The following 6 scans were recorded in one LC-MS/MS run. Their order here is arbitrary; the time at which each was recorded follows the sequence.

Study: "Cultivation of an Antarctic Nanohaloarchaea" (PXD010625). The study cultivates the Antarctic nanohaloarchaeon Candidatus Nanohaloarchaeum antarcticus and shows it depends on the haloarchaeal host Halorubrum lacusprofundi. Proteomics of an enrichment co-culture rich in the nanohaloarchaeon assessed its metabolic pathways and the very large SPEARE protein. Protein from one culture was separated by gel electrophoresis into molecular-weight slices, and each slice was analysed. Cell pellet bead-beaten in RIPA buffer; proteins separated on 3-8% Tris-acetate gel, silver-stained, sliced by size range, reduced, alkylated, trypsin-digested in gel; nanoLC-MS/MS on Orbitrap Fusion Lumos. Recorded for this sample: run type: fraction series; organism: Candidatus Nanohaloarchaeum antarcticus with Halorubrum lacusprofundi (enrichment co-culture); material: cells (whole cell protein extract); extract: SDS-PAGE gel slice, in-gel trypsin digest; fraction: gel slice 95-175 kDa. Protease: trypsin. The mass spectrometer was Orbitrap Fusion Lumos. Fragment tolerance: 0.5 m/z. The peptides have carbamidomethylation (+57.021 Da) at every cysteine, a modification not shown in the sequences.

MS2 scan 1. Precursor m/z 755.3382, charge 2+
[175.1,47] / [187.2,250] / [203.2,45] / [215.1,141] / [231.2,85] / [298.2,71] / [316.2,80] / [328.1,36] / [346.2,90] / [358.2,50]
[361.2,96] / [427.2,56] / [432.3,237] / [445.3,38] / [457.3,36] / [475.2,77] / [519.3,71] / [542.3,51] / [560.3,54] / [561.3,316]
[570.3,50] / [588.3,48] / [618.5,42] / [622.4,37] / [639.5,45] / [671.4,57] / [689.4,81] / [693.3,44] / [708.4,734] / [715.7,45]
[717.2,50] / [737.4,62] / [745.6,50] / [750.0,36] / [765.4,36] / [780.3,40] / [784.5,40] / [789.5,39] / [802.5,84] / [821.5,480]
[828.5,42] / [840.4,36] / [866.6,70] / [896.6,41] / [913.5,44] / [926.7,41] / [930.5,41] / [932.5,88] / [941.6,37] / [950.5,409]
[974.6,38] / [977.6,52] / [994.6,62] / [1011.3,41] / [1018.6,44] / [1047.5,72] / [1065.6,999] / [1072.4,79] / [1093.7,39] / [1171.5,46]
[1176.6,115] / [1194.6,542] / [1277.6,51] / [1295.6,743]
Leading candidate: DVTEDELFEAGER (firm)
Fragment ions:
| m/z | ion |
|---|---|
| 1065.6 | y9 |
| 1295.6 | y11 |
| 708.4 | y6 |
| 1194.6 | y10 |
| 821.5 | y7 |
| 950.5 | y8 |
| 561.3 | y5 |
| 187.2 | a2 |
| 432.3 | y4 |
| 215.1 | b2 |
| 1176.6 | y10-H2O |
| 361.2 | y3 |
| 932.5 | y8-H2O |
| 802.5 | b7 |
| 689.4 | b6 |
| 316.2 | b3 |
| 1047.5 | y9-H2O |
| 298.2 | b3-H2O |
| 671.4 | b6-H2O |
| 427.2 | b4-H2O |
| 560.3 | b5 |
| 1277.6 | y11-H2O |
| 542.3 | b5-H2O |
| 175.1 | y1 |
| 784.5 | b7-H2O |
| 445.3 | b4 |
Elution time: 32.5 minutes

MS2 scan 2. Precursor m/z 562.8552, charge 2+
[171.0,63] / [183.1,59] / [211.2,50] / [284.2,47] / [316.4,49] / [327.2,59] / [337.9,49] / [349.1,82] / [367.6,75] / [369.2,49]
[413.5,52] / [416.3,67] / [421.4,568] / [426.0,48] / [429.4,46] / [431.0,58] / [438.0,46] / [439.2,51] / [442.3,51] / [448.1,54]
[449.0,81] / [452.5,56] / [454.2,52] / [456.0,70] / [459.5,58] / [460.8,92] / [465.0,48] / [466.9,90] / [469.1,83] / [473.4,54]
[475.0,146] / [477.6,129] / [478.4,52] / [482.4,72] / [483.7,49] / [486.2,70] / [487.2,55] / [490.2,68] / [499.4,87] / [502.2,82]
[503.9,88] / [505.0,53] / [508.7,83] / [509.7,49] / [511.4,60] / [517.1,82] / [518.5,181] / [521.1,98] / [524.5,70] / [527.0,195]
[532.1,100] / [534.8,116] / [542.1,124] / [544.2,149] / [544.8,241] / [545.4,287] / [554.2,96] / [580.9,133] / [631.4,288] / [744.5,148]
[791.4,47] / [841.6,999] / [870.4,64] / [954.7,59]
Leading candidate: GLLPIIEITR (firm)
Fragment ions:
| m/z | ion |
|---|---|
| 841.6 | y7 |
| 421.4 | y7 2+ |
| 631.4 | y5 |
| 518.5 | y4 |
| 744.5 | y6 |
| 534.8 | y9 2+ |
| 554.2 | precursor-H2O 2+ |
| 171.0 | b2 |
| 954.7 | y8 |
| 316.4 | y5 2+ |
| 284.2 | b3 |
Elution time: 39.4 minutes

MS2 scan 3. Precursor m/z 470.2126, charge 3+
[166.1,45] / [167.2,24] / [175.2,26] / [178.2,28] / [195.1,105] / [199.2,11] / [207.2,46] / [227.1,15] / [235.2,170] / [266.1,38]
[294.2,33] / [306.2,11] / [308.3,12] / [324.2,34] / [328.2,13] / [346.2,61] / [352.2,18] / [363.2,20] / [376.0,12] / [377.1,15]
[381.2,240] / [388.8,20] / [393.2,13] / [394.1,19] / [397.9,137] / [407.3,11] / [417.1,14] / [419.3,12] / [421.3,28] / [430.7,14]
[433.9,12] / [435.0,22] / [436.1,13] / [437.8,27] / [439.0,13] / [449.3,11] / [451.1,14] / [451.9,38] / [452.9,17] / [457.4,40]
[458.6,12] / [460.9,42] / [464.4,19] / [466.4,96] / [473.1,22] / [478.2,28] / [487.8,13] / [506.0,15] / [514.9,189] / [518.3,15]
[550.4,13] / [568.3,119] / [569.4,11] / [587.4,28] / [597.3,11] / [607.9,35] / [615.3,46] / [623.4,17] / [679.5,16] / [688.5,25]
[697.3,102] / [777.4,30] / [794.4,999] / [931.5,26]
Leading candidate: GHADPHPETYER (firm)
Fragment ions:
| m/z | ion |
|---|---|
| 794.4 | y6 |
| 381.2 | b4 |
| 514.9 | y8 2+ |
| 397.9 | y6 2+ |
| 568.3 | y4 |
| 195.1 | b2 |
| 697.3 | y5 |
| 466.4 | y7 2+ |
| 615.3 | b6 |
| 266.1 | b3 |
| 607.9 | y10 2+ |
| 478.2 | b5 |
| 421.3 | b8 2+ |
| 175.2 | y1 |
| 931.5 | y7 |
| 363.2 | b4-H2O |
| 569.4 | y4 13C |
Elution time: 20.1 minutes

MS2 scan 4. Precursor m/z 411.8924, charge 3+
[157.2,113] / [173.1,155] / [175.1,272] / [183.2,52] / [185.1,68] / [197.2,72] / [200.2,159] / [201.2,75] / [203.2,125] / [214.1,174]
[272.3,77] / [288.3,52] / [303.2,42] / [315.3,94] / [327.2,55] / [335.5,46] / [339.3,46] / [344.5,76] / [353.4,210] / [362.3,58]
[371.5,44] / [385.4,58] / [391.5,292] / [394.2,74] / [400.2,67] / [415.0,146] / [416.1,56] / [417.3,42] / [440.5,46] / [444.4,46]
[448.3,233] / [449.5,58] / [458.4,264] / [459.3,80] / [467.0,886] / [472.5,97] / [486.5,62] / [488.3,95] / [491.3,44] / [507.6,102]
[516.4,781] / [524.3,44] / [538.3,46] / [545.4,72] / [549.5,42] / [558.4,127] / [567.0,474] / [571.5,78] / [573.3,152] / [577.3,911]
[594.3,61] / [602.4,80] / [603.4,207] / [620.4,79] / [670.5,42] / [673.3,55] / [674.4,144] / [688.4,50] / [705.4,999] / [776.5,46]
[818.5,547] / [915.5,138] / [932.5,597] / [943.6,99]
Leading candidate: TTVNLKECIR (firm)
Fragment ions:
| m/z | ion |
|---|---|
| 705.4 | y5 |
| 577.3 | y4 |
| 467.0 | y7 2+ |
| 516.4 | y8 2+ |
| 932.5 | y7 |
| 818.5 | y6 |
| 567.0 | y9 2+ |
| 175.1 | y1 |
| 448.3 | y3 |
| 353.4 | y5 2+ |
| 915.5 | y7-NH3 |
| 203.2 | b2 |
| 157.2 | y1-H2O |
| 185.1 | b2-H2O |
| 449.5 | y3 13C |
| 288.3 | y2 |
| 688.4 | y5-NH3 |
Elution time: 25.6 minutes

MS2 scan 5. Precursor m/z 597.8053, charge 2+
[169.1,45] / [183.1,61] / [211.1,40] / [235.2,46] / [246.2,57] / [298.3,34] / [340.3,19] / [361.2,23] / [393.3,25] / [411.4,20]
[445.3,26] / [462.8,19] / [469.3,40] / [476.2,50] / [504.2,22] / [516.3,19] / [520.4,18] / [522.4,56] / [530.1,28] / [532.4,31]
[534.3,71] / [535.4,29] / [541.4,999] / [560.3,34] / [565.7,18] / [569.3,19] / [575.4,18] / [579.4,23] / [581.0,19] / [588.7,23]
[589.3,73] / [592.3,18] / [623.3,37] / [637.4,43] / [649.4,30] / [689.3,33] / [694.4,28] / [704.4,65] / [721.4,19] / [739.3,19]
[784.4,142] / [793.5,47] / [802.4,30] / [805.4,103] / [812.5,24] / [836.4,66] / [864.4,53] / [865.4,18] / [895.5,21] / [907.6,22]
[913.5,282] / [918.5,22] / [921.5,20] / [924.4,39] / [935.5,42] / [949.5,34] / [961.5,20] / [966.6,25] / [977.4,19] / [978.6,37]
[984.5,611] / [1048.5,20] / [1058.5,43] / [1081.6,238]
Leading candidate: LPAEFDEFVK (firm)
Fragment ions:
| m/z | ion |
|---|---|
| 541.4 | y9 2+ |
| 984.5 | y8 |
| 913.5 | y7 |
| 1081.6 | y9 |
| 784.4 | y6 |
| 183.1 | a2 |
| 246.2 | y2 |
| 522.4 | y4 |
| 637.4 | y5 |
| 211.1 | b2 |
| 949.5 | b8 |
| 802.4 | b7 |
| 966.6 | y8-H2O |
| 895.5 | y7-H2O |
| 921.5 | a8 |
| 1048.5 | b9 |
Elution time: 35.1 minutes

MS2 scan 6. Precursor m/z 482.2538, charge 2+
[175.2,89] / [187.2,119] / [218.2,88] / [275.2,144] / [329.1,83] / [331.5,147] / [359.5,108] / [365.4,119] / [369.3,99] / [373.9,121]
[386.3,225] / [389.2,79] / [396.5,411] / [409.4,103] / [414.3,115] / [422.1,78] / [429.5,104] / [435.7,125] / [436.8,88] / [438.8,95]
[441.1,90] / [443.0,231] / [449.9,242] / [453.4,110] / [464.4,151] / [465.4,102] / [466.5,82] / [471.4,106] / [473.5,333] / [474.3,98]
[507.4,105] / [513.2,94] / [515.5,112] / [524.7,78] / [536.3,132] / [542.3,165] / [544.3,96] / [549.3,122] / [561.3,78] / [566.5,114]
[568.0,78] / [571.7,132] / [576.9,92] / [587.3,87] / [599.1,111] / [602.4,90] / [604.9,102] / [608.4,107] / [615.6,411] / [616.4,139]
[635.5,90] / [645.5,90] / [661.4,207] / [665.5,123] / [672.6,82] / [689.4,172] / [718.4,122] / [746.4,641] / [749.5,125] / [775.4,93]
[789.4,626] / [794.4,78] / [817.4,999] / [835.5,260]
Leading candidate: GDRVNFGAK (firm)
Fragment ions:
| m/z | ion |
|---|---|
| 817.4 | b8 |
| 746.4 | b7 |
| 396.5 | y7 2+ |
| 473.5 | precursor-H2O 2+ |
| 689.4 | b6 |
| 542.3 | b5 |
| 275.2 | y3 |
| 536.3 | y5 |
| 635.5 | y6 |
| 218.2 | y2 |
| 329.1 | b3 |
Elution time: 22.4 minutes